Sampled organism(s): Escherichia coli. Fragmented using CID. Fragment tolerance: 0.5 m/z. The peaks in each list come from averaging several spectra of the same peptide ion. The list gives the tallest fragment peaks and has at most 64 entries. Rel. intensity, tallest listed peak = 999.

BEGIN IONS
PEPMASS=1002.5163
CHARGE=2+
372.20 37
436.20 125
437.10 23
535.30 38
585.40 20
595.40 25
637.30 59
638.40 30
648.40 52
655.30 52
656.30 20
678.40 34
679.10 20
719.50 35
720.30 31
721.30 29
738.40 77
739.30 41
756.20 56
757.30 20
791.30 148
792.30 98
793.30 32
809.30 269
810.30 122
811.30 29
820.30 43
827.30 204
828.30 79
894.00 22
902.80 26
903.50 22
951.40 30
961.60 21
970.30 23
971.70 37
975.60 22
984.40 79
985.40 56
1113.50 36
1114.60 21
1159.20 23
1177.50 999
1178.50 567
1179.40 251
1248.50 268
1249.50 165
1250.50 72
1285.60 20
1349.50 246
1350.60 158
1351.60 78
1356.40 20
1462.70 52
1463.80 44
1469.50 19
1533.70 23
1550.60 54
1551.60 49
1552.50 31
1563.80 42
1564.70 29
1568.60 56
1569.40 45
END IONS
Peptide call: AQQLTLTAPEMTALVGGM(+15.99)R (firm, 99%)
Modified residues: oxidation on M18
Chemical formula: C84H146N24O28S2
Intensity explained: 71%
Backbone bonds with an ion: 11 of 18
Order taken from the database: A1-L4, P9-E10, G16-R19
Fragment matches: 1177.50 [y11], 1178.50 [y11 13C], 809.30 [b8-H2O], 1248.50 [y12], 1349.50 [y13], 827.30 [b8], 1249.50 [y12 13C], 1350.60 [y13 13C], 436.20 [y4], 828.30 [b8 13C], 738.40 [b7-H2O], 637.30 [b6-H2O], 1568.60 [b15], 756.20 [b7], 1550.60 [b15-H2O], 1462.70 [y14], 648.40 [y6], 655.30 [b6], 1569.40 [b15 13C], 1463.80 [y14 13C], 820.30 [y8], 1563.80 [y15], 535.30 [y5], 951.40 [y9], 1564.70 [y15 13C], 437.10 [y4 13C], 1285.60 [b12], 757.30 [b7 13C], 656.30 [b6 13C], 1356.40 [b13], 1469.50 [b14]